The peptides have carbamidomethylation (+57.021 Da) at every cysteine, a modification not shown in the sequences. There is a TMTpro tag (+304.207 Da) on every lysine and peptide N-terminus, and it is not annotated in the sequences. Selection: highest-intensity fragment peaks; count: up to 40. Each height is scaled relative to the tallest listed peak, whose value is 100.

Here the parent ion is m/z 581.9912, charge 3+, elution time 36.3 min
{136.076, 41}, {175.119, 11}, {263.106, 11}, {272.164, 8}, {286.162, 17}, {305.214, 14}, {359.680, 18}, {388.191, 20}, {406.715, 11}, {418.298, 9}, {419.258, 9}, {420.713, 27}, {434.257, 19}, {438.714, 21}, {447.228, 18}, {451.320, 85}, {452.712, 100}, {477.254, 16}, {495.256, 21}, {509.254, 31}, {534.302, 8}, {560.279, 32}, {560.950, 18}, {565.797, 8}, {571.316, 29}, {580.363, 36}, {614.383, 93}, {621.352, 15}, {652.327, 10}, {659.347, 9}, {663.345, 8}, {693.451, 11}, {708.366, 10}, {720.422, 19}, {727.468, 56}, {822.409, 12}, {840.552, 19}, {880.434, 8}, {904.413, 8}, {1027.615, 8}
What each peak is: 451.320 = y(1)+ +K | 614.383 = y(2)+ +Y | 727.468 = y(3)+ +L | 840.552 = y(4)+ +I | 434.257 = b(1)+ +E | 571.316 = b(2)+ +H | 286.162 = b(2)++ | 359.680 = b(3)++ +M[+15.9949] | 388.191 = b(4)++ +G | 904.413 = b(5)+ +E | 452.712 = b(5)++ | 509.254 = b(6)++ +I | 565.797 = b(7)++ +L | 136.076 = Y immonium | 305.214 = tag ion
Candidate: EHM[+15.9949]GEILYK, almost certain, 99%
Modifications: oxidation on M3
Mass error: -0.3 ppm
Matched intensity: 60%
Bond coverage: 8 of 8
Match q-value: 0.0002

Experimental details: In terms of species, the sample is from Mus musculus. The sample: extract: streptavidin-enriched biotinylated proteins; fraction: fraction 6. The digest was prepared with trypsin. Fragmentation method: HCD.